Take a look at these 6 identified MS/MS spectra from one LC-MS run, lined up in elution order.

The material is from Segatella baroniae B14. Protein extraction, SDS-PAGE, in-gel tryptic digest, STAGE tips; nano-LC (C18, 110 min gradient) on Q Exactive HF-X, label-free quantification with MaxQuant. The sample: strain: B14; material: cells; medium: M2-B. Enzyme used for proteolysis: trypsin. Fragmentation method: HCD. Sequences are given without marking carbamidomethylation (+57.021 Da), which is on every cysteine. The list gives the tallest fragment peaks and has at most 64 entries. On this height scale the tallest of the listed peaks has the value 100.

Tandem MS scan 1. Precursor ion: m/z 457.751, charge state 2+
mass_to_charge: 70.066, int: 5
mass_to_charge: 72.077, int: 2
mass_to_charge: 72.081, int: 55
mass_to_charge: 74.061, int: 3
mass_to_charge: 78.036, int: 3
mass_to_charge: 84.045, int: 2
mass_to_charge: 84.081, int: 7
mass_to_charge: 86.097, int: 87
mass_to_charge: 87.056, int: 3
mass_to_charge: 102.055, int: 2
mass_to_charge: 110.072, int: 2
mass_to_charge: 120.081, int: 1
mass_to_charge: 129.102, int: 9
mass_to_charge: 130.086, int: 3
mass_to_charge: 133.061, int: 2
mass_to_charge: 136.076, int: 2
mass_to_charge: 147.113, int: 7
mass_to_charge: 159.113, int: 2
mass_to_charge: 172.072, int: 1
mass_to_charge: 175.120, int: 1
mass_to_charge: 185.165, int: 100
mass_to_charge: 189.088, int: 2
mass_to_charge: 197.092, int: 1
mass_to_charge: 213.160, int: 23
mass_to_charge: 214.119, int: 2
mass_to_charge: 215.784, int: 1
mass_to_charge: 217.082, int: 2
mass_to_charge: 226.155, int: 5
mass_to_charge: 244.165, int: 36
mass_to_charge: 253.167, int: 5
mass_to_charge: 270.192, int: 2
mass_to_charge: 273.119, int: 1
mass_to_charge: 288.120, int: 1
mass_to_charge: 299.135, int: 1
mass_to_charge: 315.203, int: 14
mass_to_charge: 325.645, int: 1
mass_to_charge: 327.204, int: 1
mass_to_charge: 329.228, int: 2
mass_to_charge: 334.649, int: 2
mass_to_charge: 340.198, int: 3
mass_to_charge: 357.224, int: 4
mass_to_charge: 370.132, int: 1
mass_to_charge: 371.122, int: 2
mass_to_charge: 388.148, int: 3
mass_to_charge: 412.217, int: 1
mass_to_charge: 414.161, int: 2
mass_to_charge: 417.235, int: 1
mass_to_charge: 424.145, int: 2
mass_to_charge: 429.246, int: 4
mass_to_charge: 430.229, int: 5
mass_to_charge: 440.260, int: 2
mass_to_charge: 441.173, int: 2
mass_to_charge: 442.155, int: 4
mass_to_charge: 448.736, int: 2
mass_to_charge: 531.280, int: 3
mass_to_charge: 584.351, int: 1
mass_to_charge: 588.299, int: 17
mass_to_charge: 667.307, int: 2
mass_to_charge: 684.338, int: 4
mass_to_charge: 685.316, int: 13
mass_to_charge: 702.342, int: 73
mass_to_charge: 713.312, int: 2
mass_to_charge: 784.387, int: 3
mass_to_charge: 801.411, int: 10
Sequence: LVNGTDAPK
Certainty: 0.99
Other contenders: none close
Monoisotopic mass: 913.4869 Da
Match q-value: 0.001
Source protein: Uncharacterized protein (PBR_0730, D8DT51)
Protein's organism: Segatella baroniae
Peaks accounted for: y1+ at 147.11, y2+ at 244.17, y3+ at 315.20, y4+ at 430.23, y5+ at 531.28, y6+ at 588.30, y7+ at 702.34, y8+ at 801.41, b2+ at 213.16, b3+ at 327.20, y1-H2O+ at 129.10, y1-NH3+ at 130.09, y2-H2O+ at 226.16, y4-H2O+ at 412.22, y7-H2O+ at 684.34, y7-NH3+ at 685.32, y8-NH3+ at 784.39, a2+ at 185.17, NG internal at 172.07, TD-CO internal at 189.09, VN internal at 214.12, TD internal at 217.08, NGT internal at 273.12, TDA internal at 288.12, NGTD internal at 388.15, imm P at 70.07, imm V at 72.08, imm T at 74.06, imm K-NH3 at 84.08, imm L/I at 86.10, imm N at 87.06

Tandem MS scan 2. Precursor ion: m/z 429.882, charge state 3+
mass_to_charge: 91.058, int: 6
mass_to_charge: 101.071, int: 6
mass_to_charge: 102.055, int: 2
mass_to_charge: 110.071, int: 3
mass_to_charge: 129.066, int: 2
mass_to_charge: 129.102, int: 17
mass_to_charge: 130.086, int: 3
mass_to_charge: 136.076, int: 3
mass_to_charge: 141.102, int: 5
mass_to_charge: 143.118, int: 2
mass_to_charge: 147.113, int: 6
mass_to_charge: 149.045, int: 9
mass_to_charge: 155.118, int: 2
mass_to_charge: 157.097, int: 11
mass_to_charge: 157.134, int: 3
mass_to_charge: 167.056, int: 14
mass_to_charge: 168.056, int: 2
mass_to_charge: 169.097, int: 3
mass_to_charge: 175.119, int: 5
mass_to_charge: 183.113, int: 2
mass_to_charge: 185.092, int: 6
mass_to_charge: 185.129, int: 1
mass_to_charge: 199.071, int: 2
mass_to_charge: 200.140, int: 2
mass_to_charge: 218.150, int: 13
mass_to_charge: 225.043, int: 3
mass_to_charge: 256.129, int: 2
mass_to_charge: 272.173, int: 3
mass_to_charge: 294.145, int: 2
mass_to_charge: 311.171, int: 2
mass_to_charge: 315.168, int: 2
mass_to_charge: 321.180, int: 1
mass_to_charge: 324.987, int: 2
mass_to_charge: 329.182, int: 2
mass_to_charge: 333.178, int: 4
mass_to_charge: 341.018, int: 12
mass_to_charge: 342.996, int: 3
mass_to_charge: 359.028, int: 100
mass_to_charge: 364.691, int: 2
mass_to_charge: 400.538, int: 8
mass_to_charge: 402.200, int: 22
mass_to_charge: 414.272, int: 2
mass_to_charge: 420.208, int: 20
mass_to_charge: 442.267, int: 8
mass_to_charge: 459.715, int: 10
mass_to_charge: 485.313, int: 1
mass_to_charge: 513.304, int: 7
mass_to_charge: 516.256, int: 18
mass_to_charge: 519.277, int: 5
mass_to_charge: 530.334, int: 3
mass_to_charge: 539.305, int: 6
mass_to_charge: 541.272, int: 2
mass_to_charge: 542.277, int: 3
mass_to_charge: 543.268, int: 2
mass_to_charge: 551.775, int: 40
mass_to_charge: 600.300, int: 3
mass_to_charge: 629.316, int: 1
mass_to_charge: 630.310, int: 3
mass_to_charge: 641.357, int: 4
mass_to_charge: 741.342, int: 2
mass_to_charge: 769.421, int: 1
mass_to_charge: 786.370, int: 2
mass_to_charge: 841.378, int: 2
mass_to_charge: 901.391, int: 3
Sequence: SPALDSCPQRR selected as M+1
Certainty: 0.99
Other contenders: none close
Monoisotopic mass: 1285.6197 Da
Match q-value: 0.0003
Source protein: Small ribosomal subunit protein uS12 (rpsL, D8E065)
Protein's organism: Segatella baroniae
Peaks accounted for: y1+ at 175.12, y6++ at 402.20, y7++ at 459.72, y8++ at 516.26, y9++ at 551.78, y10++ at 600.30, y10+++ at 400.54, b2+ at 185.09, b3+ at 256.13, y4-NH3+ at 539.31, y6-NH3+ at 786.37, y7-NH3+ at 901.39, a2+ at 157.10, imm Q at 101.07

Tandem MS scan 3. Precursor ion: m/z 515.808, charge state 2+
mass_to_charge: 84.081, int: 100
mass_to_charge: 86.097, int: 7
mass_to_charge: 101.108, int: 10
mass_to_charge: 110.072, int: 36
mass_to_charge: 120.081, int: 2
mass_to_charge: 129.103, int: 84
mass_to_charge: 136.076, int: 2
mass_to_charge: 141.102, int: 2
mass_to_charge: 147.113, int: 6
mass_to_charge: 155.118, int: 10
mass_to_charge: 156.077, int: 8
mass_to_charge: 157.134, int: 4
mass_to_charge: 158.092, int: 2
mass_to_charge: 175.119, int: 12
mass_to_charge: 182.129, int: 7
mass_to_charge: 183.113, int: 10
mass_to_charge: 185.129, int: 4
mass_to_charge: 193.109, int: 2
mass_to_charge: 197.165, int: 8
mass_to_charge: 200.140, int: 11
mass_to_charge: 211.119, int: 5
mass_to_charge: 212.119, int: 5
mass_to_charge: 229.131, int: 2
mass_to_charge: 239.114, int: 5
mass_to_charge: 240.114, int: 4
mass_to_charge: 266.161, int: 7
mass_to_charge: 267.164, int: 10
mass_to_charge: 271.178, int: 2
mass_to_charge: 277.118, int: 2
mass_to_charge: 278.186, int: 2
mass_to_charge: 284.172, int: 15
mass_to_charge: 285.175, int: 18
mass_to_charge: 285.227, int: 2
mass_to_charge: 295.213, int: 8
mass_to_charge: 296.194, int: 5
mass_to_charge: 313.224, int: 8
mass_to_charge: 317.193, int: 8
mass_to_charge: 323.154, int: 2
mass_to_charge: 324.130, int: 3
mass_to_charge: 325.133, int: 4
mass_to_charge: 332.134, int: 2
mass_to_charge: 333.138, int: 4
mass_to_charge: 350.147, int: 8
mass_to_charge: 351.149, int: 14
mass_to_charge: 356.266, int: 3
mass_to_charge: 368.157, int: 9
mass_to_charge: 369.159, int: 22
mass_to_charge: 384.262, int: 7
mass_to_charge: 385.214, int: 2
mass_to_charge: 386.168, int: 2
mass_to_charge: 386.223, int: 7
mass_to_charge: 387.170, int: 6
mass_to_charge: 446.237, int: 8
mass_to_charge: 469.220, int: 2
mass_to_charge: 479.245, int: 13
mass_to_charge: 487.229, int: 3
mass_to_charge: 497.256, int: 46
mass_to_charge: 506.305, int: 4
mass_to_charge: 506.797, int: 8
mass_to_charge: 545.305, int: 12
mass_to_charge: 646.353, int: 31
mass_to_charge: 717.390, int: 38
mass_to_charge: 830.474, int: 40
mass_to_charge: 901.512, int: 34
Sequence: KALATVEAAR selected as M+1
Certainty: 0.99
Other contenders: none close
Monoisotopic mass: 1028.5978 Da
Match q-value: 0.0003
Source protein: Peptidase, M16 family (PBR_0432, D8DUF2)
Protein's organism: Segatella baroniae
Peaks accounted for: y1+ at 175.12, y3+ at 317.19, y4+ at 446.24, y5+ at 545.31, y6+ at 646.35, y7+ at 717.39, y8+ at 830.47, y9+ at 901.51, b2+ at 200.14, b3+ at 313.22, b4+ at 384.26, y1-NH3+ at 158.09, y2-NH3+ at 229.13, b2-H2O+ at 182.13, b2-NH3+ at 183.11, b3-H2O+ at 295.21, b3-NH3+ at 296.19, a1+ at 101.11, a3+ at 285.23, a4+ at 356.27, prec-H2O++ at 506.31, prec-NH3++ at 506.80, imm K-NH3 at 84.08, imm L/I at 86.10

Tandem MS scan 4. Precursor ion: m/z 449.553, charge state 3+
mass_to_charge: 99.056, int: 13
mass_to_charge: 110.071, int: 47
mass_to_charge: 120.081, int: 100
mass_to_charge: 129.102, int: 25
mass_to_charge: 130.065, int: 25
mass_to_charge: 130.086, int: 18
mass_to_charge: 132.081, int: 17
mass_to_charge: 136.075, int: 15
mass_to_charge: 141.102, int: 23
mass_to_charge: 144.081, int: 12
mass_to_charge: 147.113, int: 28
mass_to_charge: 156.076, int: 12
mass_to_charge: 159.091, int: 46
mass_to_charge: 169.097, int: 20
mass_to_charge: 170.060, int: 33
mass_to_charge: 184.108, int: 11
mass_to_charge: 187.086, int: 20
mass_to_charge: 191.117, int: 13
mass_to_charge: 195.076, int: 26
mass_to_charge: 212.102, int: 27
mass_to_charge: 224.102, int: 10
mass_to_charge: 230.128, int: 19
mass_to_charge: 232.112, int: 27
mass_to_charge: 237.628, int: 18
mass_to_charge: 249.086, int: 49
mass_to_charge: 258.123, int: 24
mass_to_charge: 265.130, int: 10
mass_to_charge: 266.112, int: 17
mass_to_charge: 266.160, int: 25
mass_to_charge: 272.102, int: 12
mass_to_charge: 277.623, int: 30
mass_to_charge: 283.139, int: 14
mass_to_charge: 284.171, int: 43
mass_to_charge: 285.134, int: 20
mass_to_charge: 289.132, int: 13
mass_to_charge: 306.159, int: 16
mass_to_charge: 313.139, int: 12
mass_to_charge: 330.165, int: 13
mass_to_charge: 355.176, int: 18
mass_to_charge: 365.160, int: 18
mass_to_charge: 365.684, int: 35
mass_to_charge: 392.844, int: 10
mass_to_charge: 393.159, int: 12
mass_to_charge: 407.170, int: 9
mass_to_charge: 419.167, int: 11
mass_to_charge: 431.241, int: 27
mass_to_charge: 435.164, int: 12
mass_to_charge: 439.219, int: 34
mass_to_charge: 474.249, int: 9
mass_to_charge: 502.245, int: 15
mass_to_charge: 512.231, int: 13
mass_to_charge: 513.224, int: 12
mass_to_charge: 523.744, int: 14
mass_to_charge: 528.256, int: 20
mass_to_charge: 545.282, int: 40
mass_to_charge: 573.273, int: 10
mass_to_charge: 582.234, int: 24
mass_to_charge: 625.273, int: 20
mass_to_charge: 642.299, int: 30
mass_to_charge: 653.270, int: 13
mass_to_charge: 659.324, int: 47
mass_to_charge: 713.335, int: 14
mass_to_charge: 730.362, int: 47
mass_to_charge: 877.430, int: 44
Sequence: NPAWFANNFHK selected as M+1
Certainty: 0.99
Other contenders: none close
Monoisotopic mass: 1344.6364 Da
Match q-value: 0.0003
Source protein: non-reducing end alpha-L-arabinofuranosidase (PBR_0794, D8E0G9)
Protein's organism: Segatella baroniae
Peaks accounted for: y1+ at 147.11, y2+ at 284.17, y3+ at 431.24, y4+ at 545.28, y5+ at 659.32, y5++ at 330.17, y6+ at 730.36, y6++ at 365.68, y7+ at 877.43, y7++ at 439.22, y8+++ at 355.18, b2+ at 212.10, b3+ at 283.14, y1-H2O+ at 129.10, y1-NH3+ at 130.09, y2-H2O+ at 266.16, y4-NH3+ at 528.26, y5-NH3+ at 642.30, y6-NH3+ at 713.34, y8-NH3++ at 523.74, b2-NH3+ at 195.08, b3-H2O+ at 265.13, b3-NH3+ at 266.11, a2+ at 184.11, PA-CO internal at 141.10, PA internal at 169.10, AW-CO internal at 230.13, AW internal at 258.12, FH internal at 285.13, PAWF internal at 502.25, imm H at 110.07, imm F at 120.08, imm W at 159.09

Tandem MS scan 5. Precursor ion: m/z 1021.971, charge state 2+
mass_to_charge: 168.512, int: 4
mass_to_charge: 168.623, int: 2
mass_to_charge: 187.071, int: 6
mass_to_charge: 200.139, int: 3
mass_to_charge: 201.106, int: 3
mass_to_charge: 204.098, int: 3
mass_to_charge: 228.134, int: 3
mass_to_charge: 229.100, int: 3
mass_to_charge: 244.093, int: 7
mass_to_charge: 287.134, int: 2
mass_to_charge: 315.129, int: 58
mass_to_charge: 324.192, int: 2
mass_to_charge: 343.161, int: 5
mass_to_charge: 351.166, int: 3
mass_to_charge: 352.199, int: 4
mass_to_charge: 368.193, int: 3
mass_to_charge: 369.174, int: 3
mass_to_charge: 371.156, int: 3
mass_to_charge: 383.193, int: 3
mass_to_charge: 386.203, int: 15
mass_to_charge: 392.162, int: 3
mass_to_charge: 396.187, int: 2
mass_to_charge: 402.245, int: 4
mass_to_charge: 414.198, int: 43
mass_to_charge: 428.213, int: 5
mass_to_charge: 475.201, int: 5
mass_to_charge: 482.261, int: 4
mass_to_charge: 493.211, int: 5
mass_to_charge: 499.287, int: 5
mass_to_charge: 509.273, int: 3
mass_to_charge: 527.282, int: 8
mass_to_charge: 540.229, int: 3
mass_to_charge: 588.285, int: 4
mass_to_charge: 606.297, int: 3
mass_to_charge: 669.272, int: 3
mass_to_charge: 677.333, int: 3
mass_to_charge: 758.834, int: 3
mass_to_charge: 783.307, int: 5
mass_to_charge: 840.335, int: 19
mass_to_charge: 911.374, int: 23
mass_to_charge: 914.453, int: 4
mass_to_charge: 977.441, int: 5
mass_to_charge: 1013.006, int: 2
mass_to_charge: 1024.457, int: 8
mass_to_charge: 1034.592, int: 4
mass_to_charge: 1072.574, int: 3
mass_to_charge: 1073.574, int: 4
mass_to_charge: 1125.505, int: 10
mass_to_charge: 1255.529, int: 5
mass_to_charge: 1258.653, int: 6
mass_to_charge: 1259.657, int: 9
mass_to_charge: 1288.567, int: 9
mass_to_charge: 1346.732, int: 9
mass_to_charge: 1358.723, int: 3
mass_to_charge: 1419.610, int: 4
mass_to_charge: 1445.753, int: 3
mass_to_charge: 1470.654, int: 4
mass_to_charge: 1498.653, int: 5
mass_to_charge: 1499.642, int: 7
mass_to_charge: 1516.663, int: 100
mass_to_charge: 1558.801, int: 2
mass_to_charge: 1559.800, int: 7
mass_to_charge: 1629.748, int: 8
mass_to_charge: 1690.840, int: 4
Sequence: ADQVIPMYTIAGNEYDS(fo)K
Certainty: 0.85
Other contenders: none close
Monoisotopic mass: 2041.9303 Da
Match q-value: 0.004
Source protein: Outer membrane protein (PBR_0330, D8DXY1)
Protein's organism: Segatella baroniae
Peaks accounted for: y4+ at 540.23, y5+ at 669.27, y7+ at 840.34, y8+ at 911.37, y9+ at 1024.46, y10+ at 1125.51, y11+ at 1288.57, y12+ at 1419.61, y13+ at 1516.66, y13++ at 758.83, y14+ at 1629.75, b2+ at 187.07, b3+ at 315.13, b4+ at 414.20, b5+ at 527.28, y13-H2O+ at 1498.65, y13-NH3+ at 1499.64, y17-H2O++ at 977.44, b4-H2O+ at 396.19, b5-H2O+ at 509.27, a3+ at 287.13, a4+ at 386.20, a5+ at 499.29, QV-CO internal at 200.14, PM-CO internal at 201.11, QV internal at 228.13, PM internal at 229.10, DQ internal at 244.09, DQV internal at 343.16, PMY internal at 392.16, PMYT internal at 493.21, PMYTI internal at 606.30, PMYTIA internal at 677.33

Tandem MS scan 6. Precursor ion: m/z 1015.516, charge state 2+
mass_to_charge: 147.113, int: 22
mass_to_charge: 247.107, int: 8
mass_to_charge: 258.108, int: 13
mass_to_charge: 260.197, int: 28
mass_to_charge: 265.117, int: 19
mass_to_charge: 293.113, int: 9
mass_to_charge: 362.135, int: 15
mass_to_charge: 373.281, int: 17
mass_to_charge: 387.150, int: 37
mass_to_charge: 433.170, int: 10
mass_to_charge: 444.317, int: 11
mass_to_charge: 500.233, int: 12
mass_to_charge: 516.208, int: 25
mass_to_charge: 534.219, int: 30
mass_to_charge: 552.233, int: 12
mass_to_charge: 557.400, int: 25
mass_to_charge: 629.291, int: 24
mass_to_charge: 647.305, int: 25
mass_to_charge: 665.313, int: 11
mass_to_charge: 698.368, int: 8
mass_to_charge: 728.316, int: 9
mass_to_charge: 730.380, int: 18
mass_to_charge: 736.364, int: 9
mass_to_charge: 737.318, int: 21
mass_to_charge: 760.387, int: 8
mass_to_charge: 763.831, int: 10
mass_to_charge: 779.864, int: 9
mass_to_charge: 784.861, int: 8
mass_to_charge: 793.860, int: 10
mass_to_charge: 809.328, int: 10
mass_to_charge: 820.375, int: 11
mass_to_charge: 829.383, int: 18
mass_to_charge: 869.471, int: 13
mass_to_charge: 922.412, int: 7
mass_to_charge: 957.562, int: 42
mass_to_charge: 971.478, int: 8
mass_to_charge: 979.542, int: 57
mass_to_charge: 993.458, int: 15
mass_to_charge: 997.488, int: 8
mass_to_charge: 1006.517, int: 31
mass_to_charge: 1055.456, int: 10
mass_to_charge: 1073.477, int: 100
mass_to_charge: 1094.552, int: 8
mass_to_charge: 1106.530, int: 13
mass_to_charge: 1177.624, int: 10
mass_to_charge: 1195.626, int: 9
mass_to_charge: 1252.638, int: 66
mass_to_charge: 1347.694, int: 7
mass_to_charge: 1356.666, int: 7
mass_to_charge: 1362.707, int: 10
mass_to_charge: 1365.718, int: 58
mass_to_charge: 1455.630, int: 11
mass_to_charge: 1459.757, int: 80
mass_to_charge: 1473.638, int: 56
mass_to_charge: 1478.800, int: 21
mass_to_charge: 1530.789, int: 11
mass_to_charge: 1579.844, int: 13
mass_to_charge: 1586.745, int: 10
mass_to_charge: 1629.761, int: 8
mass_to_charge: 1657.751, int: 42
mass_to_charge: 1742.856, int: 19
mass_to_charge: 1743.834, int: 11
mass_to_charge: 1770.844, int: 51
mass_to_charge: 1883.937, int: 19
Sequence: EYSATIIGTDPSTDLALIK with a sodium ion in place of a proton (+21.982 Da) (unlocalised)
Certainty: 0.90
Other contenders: none close
Source protein: Probable periplasmic serine endoprotease DegP-like (htrA, D8DWJ3)
Protein's organism: Segatella baroniae
Peaks accounted for: y1+ at 147.11, y2+ at 260.20, y3+ at 373.28, y4+ at 444.32, y5+ at 557.40, y9+ at 957.56, y10+ at 1094.55, y11+ at 1195.63, y12+ at 1252.64, y13+ at 1365.72, y14+ at 1478.80, y15+ at 1579.84, y17++ at 869.47, b2+ at 293.11, b5+ at 552.23, b6+ at 665.31, b10+ at 1073.48, b14+ at 1473.64, b15+ at 1586.75, b16+ at 1657.75, b17+ at 1770.84, b18+ at 1883.94, y11-H2O+ at 1177.62, y13-H2O+ at 1347.69, b3-H2O+ at 362.14, b4-H2O+ at 433.17, b5-H2O+ at 534.22, b6-H2O+ at 647.31, b7-H2O+ at 760.39, b10-H2O+ at 1055.46, b14-H2O+ at 1455.63, a2+ at 265.12, a16+ at 1629.76, a17+ at 1742.86, prec-H2O++ at 1006.52